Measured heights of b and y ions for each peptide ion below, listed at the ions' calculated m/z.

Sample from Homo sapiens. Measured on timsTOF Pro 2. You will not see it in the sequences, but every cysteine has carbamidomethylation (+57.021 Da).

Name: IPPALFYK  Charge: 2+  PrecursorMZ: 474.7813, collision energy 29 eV
1) 379.234; 40% "b4+"
2) 457.245; 48% "y3+"
3) 492.318; 41% "b5+"
4) 570.329; 48% "y4+"
5) 738.419; 73% "y6+"
6) 835.471; 100% "y7+"

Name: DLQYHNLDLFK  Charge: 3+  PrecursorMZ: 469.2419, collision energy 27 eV
1) 229.118; 73% "b2+"
2) 294.181; 100% "y2+"
3) 357.177; 35% "b3+"
4) 407.265; 46% "y3+"
5) 443.743; 83% "y7++"
6) 522.292; 62% "y4+"
7) 525.274; 57% "y8++"
8) 589.304; 67% "y9++"
9) 635.376; 31% "y5+"
10) 749.419; 41% "y6+"
11) 886.478; 29% "y7+"
12) 999.453; 45% "b8+"

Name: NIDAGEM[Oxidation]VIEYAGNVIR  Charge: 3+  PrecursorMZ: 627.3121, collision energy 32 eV
1) 228.134; 100% "b2+"
2) 343.161; 45% "b3+"
3) 558.336; 64% "y5+"
4) 629.373; 28% "y6+"
5) 747.298; 62% "b7+"
6) 792.436; 36% "y7+"
7) 826.901; 79% "y15++"
8) 846.366; 54% "b8+"
9) 921.479; 8% "y8+"
10) 1034.563; 81% "y9+"

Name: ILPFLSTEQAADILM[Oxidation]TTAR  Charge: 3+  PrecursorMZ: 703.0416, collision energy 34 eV
1) 471.297; 66% "b4+"
2) 595.287; 68% "y5+"
3) 671.413; 46% "b6+"
4) 708.371; 100% "y6+"
5) 821.455; 76% "y7+"
6) 936.482; 79% "y8+"
7) 1007.519; 87% "y9+"
8) 1029.562; 41% "b9+"
9) 1078.556; 55% "y10+"
10) 1171.636; 59% "b11+"

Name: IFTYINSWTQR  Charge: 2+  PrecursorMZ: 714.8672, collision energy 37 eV
1) 261.160; 26% "b2+"
2) 362.207; 54% "b3+"
3) 590.305; 43% "y4+"
4) 677.337; 42% "y5+"
5) 791.379; 89% "y6+"
6) 904.464; 100% "y7+"
7) 1067.527; 35% "y8+"
8) 1168.575; 47% "y9+"
9) 1315.643; 23% "y10+"

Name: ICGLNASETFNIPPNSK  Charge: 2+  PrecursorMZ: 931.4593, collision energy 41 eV
1) 348.188; 77% "y3+"
2) 445.241; 50% "y4+"
3) 542.293; 100% "y5+"
4) 629.308; 53% "b6+"
5) 716.340; 54% "b7+"
6) 769.420; 62% "y7+"
7) 916.489; 41% "y8+"
8) 1320.625; 68% "b12+"